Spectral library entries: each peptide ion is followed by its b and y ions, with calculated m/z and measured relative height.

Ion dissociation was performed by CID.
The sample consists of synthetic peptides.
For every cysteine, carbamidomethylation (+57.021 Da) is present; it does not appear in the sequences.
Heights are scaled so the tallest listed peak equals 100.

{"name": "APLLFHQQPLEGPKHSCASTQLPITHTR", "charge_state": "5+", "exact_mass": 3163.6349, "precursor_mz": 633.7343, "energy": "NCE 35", "msms": [[207.116,0.5,"y3++"],[242.142,0.6,"y6+++"],[257.640,2.1,"y4++"],[276.167,2.3,"y2"],[279.836,0.6,"y7+++"],[282.181,5.8,"b3"],[314.182,2.0,"y5++"],[322.522,0.6,"y8+++"],[340.200,3.2,"b6++"],[356.205,1.4,"y9+++"],[362.709,52.6,"y6++"],[385.216,2.0,"y10+++"],[395.265,8.4,"b4"],[404.229,2.3,"b7++"],[408.895,0.8,"y11+++"],[413.226,16.1,"y3"],[419.251,8.4,"y7++"],[462.238,1.1,"y12+++"],[468.259,15.5,"b8++"],[483.280,2.5,"y8++"],[491.249,5.2,"y13+++"],[514.273,32.8,"y4"],[516.785,4.8,"b9++"],[519.624,3.9,"b14+++"],[533.804,6.4,"y9++"],[536.935,10.8,"y14+++"],[542.334,10.4,"b5"],[565.311,10.0,"b15+++"],[573.327,8.5,"b10++"],[577.320,7.7,"y10++"],[594.321,4.5,"b16+++"],[611.984,11.0,"y16+++"],[612.838,11.0,"y11++"],[627.357,14.5,"y5"],[637.848,2.1,"b11++"],[666.359,3.6,"b12++"],[671.344,6.4,"b18+++"],[674.006,21.7,"y18+++"],[679.393,5.8,"b6"],[692.854,4.0,"y12++"],[700.355,5.3,"b19+++"],[711.701,8.8,"y19+++"],[714.885,7.2,"b13++"],[724.410,100.0,"y6"],[734.037,8.2,"b20+++"],[736.370,10.7,"y13++"],[744.051,74.2,"y20+++"],[776.723,85.4,"b21+++"],[778.933,10.1,"b14++"],[786.738,6.5,"y21+++"],[804.899,13.6,"y14++"],[807.451,4.2,"b7"],[837.494,10.2,"y7"],[846.769,1.6,"b23+++"],[847.462,3.6,"b15++"],[884.464,2.6,"b24+++"],[917.473,0.6,"y16++"],[924.133,2.1,"y24+++"],[935.510,12.5,"b8"],[945.984,2.1,"y17++"],[965.553,2.5,"y8"],[970.994,1.0,"b17++"],[997.515,1.4,"b27+++"],[1006.512,4.6,"b18++"],[1010.505,1.0,"y18++"],[1031.873,0.1,"y27+++"],[1032.562,0.6,"b9"],[1050.028,2.3,"b19++"],[1066.600,0.6,"y9"],[1100.552,1.5,"b20++"],[1115.573,0.4,"y20++"],[1145.647,0.9,"b10"],[1153.632,0.1,"y10"],[1164.581,2.2,"b21++"],[1224.670,0.1,"y11"],[1274.689,1.7,"b11"],[1331.711,0.5,"b12"],[1556.858,0.2,"b14"]]}

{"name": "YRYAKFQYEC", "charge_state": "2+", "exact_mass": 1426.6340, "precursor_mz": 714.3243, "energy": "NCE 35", "msms": [[308.091,9.9,"y2"],[320.172,18.2,"b2"],[415.221,4.4,"b6++"],[437.692,0.8,"y6++"],[471.154,30.3,"y3"],[479.251,10.4,"b7++"],[483.235,9.2,"b3"],[554.272,46.3,"b4"],[560.782,22.2,"b8++"],[599.213,9.9,"y4"],[625.304,100.0,"b9++"],[682.367,84.8,"b5"],[746.281,17.6,"y5"],[829.436,39.3,"b6"],[874.376,15.2,"y6"],[945.413,5.5,"y7"],[957.494,65.1,"b7"],[1108.477,14.6,"y8"],[1120.557,33.4,"b8"],[1249.600,20.1,"b9"],[1264.578,0.2,"y9"]]}

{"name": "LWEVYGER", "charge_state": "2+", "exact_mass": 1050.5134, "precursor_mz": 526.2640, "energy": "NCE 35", "msms": [[175.119,5.7,"y1"],[300.171,51.4,"b2"],[304.162,1.9,"y2"],[312.161,2.0,"y5++"],[361.183,18.8,"y3"],[429.213,20.5,"b3"],[469.722,11.7,"y7++"],[524.246,0.1,"y4"],[623.315,28.7,"y5"],[691.345,10.0,"b5"],[748.366,1.1,"b6"],[752.357,100.0,"y6"],[877.409,2.7,"b7"],[938.437,4.9,"y7"]]}

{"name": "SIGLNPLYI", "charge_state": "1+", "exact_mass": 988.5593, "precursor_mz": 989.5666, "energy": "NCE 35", "msms": [[295.165,3.6,"y2"],[371.229,0.6,"b4"],[408.249,0.3,"y3"],[485.272,6.7,"b5"],[505.302,66.4,"y4"],[582.325,3.5,"b6"],[619.345,11.1,"y5"],[695.409,19.8,"b7"],[732.429,1.4,"y6"],[789.451,7.2,"y7"],[858.472,100.0,"b8"],[902.535,0.4,"y8"]]}

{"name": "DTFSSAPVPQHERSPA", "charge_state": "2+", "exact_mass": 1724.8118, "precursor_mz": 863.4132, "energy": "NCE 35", "msms": [[274.140,0.5,"y3"],[364.150,0.7,"b3"],[430.241,5.6,"y4"],[451.182,1.7,"b4"],[461.230,6.7,"y8++"],[510.765,0.6,"y9++"],[538.214,1.4,"b5"],[559.283,15.6,"y5"],[559.291,15.6,"y10++"],[584.275,0.3,"b11++"],[594.810,5.9,"y11++"],[609.251,9.7,"b6"],[638.326,5.1,"y12++"],[681.842,8.7,"y13++"],[696.342,13.8,"y6"],[706.304,2.5,"b7"],[726.847,8.2,"b13++"],[755.376,8.4,"y14++"],[770.363,23.6,"b14++"],[805.373,20.3,"b8"],[805.900,20.3,"y15++"],[818.889,4.2,"b15++"],[824.401,2.1,"y7"],[902.425,0.5,"b9"],[921.454,100.0,"y8"],[1020.522,1.9,"y9"],[1030.484,2.3,"b10"],[1117.575,58.7,"y10"],[1167.543,5.1,"b11"],[1188.612,6.4,"y11"],[1275.644,3.3,"y12"],[1296.585,4.3,"b12"],[1362.676,1.9,"y13"],[1452.687,0.8,"b13"],[1509.745,0.1,"y14"],[1539.719,1.3,"b14"]]}